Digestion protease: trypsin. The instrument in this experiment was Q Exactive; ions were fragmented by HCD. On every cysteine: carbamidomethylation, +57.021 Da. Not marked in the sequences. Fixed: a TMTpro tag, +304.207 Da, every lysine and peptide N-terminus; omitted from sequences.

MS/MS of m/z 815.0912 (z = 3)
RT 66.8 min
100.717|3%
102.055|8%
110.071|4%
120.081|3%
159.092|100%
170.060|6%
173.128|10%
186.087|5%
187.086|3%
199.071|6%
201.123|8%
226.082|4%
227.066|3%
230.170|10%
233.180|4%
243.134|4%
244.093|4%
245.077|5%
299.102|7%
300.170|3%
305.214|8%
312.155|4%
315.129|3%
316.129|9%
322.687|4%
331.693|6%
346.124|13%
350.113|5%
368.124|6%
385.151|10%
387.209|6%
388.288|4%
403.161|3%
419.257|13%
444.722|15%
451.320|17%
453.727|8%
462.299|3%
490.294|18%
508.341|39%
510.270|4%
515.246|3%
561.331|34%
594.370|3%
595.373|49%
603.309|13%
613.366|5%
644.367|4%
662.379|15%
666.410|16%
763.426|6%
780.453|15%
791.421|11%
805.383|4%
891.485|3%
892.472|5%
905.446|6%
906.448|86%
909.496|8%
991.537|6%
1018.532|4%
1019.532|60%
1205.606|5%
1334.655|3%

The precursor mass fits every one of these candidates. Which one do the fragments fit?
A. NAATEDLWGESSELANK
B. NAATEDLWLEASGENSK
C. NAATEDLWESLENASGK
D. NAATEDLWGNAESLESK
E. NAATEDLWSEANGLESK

Which one? C, NAATEDLWESLENASGK.

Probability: 99%
Peak identities: 102.055 -> imm. E, 159.092 -> imm. W, 173.128 -> int. SL-CO, 186.087 -> int. NA, 201.123 -> int. SL, 226.082 -> int. EN-H2O, 227.066 -> int. ED-H2O, 243.134 -> int. LE, 244.093 -> int. EN, 245.077 -> int. ED, 300.170 -> int. LW, 305.214 -> tag ion, 315.129 -> int. ENA, 316.129 -> int. WE, 346.124 -> int. TED, 385.151 -> int. WES-H2O, 403.161 -> int. WES, 419.257 -> b1, 451.320 -> y1, 462.299 -> a2, 490.294 -> b2, 508.341 -> y2, 561.331 -> b3, 595.373 -> y3, 644.367 -> b4-H2O, 662.379 -> b4, 666.410 -> y4, 763.426 -> y5-NH3, 780.453 -> y5, 791.421 -> b5, 891.485 -> y6-H2O, 892.472 -> y6-NH3, 906.448 -> b6, 909.496 -> y6, 991.537 -> a7, 1019.532 -> b7, 1205.606 -> b8, 1334.655 -> b9